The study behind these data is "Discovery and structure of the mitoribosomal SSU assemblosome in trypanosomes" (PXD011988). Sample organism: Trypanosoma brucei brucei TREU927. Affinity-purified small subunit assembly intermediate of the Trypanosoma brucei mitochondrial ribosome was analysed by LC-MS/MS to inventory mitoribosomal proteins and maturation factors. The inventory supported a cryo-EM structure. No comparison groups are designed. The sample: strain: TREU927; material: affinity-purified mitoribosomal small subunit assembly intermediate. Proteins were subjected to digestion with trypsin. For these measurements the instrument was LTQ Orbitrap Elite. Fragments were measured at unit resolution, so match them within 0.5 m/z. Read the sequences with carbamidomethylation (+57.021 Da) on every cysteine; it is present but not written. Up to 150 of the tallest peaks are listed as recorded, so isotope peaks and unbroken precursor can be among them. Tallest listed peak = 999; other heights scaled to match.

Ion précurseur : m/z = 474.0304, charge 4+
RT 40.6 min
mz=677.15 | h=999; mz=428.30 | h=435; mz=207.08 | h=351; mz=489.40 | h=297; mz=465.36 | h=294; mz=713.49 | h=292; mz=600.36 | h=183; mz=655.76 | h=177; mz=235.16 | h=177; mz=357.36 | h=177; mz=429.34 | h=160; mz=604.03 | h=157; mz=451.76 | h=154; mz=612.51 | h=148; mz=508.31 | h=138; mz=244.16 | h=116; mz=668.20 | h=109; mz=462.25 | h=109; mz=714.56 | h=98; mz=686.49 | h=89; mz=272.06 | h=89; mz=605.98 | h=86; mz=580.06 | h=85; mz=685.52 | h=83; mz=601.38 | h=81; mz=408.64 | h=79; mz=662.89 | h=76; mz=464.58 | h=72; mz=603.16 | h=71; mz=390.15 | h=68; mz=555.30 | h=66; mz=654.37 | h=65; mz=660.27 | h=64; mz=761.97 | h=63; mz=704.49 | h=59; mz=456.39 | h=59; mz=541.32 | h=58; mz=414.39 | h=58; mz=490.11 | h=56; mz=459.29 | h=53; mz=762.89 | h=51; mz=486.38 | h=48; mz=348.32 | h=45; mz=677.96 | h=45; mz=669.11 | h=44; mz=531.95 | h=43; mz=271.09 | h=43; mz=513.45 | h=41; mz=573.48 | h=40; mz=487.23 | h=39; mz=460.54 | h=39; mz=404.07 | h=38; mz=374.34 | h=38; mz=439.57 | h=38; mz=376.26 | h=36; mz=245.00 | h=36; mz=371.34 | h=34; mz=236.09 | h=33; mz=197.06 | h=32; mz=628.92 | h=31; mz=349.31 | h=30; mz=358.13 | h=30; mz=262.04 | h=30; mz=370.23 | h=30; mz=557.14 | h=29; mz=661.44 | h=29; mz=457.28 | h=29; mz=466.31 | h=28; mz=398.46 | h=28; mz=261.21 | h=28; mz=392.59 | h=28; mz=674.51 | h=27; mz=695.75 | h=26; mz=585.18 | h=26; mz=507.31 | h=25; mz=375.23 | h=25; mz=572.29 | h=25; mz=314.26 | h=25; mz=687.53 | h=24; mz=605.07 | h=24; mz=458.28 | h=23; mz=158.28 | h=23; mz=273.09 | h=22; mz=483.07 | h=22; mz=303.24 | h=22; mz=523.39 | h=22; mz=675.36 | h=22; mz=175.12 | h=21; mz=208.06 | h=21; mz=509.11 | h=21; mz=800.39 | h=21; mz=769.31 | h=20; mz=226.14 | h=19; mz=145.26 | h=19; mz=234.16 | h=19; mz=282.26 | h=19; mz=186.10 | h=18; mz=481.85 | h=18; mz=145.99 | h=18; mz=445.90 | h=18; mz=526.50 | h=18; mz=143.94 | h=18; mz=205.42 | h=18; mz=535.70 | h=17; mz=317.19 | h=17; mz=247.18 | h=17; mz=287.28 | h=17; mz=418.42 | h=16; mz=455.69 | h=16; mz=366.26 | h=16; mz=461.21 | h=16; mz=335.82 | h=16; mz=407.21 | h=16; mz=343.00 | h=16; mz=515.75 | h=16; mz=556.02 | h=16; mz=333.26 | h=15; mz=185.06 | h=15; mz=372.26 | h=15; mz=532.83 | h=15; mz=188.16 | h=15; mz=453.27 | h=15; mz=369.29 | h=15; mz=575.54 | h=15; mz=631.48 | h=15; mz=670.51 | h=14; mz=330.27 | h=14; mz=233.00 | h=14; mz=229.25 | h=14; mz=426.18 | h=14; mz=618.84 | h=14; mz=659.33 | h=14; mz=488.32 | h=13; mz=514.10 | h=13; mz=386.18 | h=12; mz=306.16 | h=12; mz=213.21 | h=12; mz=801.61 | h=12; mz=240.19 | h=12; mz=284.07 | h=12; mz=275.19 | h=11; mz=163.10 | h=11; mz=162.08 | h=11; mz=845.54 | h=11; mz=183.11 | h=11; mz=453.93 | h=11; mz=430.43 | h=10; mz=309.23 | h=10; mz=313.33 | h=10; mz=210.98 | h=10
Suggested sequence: KKVPLVLAQMDELGVPR
Estimated probability: 98%
Runners-up: none
Theoretical neutral mass: 1892.0917 Da
Precursor mass error: +0.4 ppm
Explained intensity: 29%
Bond coverage: 6 of 16
Precursor neutral mass: 1892.092 Da
Stretches of unproven order: K1-D11
Assignments:
ion	m/z
b12²⁺	677.15
y4	428.30
b9²⁺ or b13³⁺	489.40
y4 iso1	429.34
b12³⁺	451.76
b11²⁺	612.51
y2	272.06
y11-H2O²⁺	605.98
y5	541.32
y3	371.34
y1	175.12